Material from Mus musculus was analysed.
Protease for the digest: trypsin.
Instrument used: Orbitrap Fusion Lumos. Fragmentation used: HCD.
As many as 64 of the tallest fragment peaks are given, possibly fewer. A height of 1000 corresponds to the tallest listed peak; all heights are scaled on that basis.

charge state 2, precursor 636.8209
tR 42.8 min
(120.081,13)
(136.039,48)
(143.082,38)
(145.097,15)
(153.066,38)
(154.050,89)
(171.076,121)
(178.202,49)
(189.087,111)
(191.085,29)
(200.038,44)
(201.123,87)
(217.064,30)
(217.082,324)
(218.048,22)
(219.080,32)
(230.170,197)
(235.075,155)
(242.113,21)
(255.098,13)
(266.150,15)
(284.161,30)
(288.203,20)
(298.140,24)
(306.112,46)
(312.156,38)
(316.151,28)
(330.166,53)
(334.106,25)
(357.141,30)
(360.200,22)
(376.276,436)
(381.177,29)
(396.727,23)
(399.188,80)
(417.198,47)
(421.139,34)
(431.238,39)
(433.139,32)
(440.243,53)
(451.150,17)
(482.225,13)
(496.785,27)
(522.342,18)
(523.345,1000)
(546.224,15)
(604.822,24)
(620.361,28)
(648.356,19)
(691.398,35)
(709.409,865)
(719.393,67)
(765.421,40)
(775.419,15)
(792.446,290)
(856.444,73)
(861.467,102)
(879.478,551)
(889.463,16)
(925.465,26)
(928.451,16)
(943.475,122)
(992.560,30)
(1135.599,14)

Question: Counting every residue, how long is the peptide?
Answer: Residues: 9.

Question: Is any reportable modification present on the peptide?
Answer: Yes. Mods: oxidation on M5 and a TMT 6/10/11-plex tag on K9.

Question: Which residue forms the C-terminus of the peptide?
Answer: K (lysine).

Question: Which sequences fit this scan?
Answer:
1. TDISM(ox)ADFK(tmt): almost certain, 99%

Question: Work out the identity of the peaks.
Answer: y1 at 376.276, y2 at 523.345, y4 at 709.409, y5 at 856.444, y6 at 943.475, b2 at 217.082, b3 at 330.166, b4 at 417.198, y3-18 at 620.361, y4-18 at 691.398, y5-64 at 792.446, y6-64 at 879.478, y6-18 at 925.465, y7-64 at 992.560, b3-18 at 312.156, b4-18 at 399.188, b5-18 at 546.224, a2 at 189.087, precursor-64^2+ at 604.822, int M(ox)A-28 at 191.085, int IS at 201.123, int SM(ox)-18 at 217.064, int M(ox)A at 219.080, int SM(ox) at 235.075, int DIS-18 at 298.140, int SM(ox)A at 306.112, int DIS at 316.151, int M(ox)AD at 334.106, int SM(ox)AD at 421.139, immonium F at 120.081, cleaved tag at 230.170

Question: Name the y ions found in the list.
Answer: y1, y2, y4, y5 and y6.

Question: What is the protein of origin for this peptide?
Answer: Polymeric immunoglobulin receptor (Pigr, O70570), residues 686 to 694.